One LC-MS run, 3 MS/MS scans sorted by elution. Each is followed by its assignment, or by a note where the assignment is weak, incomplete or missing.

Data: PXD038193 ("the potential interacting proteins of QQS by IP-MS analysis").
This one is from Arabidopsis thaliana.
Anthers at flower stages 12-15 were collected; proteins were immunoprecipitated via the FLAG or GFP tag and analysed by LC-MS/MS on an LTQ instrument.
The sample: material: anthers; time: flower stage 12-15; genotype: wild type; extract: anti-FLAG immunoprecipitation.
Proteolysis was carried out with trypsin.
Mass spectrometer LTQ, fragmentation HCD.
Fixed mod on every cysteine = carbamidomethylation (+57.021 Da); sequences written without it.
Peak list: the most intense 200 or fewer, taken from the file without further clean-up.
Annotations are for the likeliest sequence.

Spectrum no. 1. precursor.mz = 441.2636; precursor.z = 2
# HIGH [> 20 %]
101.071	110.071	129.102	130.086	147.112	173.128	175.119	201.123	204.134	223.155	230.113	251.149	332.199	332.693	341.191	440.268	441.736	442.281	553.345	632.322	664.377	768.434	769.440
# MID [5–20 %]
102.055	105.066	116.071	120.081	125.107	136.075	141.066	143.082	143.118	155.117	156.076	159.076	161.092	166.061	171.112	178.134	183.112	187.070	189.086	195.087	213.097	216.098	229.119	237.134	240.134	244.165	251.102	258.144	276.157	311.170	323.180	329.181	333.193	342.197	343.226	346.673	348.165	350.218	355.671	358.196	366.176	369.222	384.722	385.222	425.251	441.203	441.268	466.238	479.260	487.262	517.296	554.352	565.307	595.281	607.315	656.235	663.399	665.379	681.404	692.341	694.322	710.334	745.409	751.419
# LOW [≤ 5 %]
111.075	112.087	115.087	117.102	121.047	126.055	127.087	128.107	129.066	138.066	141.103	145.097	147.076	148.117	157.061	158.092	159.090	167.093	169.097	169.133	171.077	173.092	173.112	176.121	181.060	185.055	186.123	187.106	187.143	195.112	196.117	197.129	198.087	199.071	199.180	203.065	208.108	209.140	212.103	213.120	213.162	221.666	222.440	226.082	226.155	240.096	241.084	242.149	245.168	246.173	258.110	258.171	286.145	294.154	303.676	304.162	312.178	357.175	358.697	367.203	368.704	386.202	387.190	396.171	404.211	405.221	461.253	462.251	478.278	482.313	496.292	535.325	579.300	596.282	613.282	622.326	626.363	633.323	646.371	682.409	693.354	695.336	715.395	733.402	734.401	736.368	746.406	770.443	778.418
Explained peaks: no ion series assigned
Top hit: unknown

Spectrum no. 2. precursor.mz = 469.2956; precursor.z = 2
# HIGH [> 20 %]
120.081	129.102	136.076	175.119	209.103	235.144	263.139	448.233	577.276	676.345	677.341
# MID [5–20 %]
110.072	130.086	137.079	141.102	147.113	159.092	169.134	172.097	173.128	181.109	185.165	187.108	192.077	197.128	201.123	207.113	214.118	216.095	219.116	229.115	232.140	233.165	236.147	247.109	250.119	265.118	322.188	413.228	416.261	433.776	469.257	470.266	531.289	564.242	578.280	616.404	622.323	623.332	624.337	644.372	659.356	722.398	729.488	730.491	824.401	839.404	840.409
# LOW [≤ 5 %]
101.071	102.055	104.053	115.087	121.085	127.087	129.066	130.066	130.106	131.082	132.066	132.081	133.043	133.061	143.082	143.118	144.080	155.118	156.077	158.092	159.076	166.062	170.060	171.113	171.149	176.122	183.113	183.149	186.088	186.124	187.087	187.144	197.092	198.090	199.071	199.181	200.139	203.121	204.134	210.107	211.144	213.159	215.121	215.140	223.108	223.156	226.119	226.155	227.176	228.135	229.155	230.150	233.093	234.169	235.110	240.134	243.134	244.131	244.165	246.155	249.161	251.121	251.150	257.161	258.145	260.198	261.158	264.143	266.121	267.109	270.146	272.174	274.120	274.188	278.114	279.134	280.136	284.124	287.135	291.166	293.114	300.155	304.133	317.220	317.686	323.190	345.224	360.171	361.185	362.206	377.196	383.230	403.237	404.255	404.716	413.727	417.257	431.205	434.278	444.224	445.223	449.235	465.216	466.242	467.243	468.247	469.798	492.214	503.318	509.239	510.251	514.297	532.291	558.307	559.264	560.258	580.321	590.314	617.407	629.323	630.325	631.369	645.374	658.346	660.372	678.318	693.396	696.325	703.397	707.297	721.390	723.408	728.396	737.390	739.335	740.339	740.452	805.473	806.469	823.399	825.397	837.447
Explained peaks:
y1 +K	147.113
y2 +I	260.198
y3 +G	317.220
y4 +S	404.255
y5 +V	503.318
y6 +L	616.404
y7 +I	729.488
y8++ +H	433.776
b2 +AH	209.103
b3 +I	322.188
y1-H2O	129.102
y1-NH3	130.086
b4-H2O	417.257
a2	181.109
imm. H	110.072
y1-H2O isotope	130.106
b2 isotope	210.107
b3 isotope	323.190
y8++ isotope	434.278
y6 isotope	617.407
y7 isotope	730.491
Top hit: AHILVSGIK - 0.90

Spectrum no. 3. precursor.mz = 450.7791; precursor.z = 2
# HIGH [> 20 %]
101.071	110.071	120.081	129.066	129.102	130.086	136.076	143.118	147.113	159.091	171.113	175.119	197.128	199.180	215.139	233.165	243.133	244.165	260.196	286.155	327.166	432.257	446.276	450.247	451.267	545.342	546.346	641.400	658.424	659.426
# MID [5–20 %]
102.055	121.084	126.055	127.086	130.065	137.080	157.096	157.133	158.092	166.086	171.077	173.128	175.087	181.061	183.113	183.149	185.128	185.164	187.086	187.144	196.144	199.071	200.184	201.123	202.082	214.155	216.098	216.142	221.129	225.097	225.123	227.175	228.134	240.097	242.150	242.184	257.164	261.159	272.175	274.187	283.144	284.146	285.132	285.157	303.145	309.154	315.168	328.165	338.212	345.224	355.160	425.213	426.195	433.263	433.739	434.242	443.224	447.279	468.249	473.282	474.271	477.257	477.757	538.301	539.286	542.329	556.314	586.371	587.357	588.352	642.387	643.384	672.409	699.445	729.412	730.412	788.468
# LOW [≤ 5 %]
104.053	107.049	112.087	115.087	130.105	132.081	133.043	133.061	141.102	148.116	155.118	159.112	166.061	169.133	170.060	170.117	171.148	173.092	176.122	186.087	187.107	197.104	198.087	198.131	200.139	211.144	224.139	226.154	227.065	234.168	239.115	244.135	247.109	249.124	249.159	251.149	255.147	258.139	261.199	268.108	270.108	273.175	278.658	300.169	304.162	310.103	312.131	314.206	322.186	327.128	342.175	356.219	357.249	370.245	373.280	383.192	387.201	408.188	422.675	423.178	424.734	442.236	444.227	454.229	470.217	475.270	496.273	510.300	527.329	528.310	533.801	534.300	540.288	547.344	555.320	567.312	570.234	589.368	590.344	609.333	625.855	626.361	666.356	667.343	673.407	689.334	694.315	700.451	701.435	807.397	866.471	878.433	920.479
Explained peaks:
y1 +R	175.119
y2 +V	274.187
y3 +A	345.224
y4 +S	432.257
y5 +L	545.342
y5++	273.175
y6 +L	658.424
b2 +EI	243.133
b3 +L	356.219
y1-NH3	158.092
y2-NH3	257.164
y5-H2O	527.329
y5-NH3	528.310
y6-NH3	641.400
b2-H2O	225.123
a1	102.055
a2	215.139
LLS internal	314.206
imm. R-NH3	112.087
y1 isotope	176.122
a2 isotope	216.142
b2 isotope	244.135
y4 isotope	433.263
y5 isotope	546.346
y5 2nd isotope	547.344
y6 isotope	659.426
Top hit: EILLSAVR - 0.95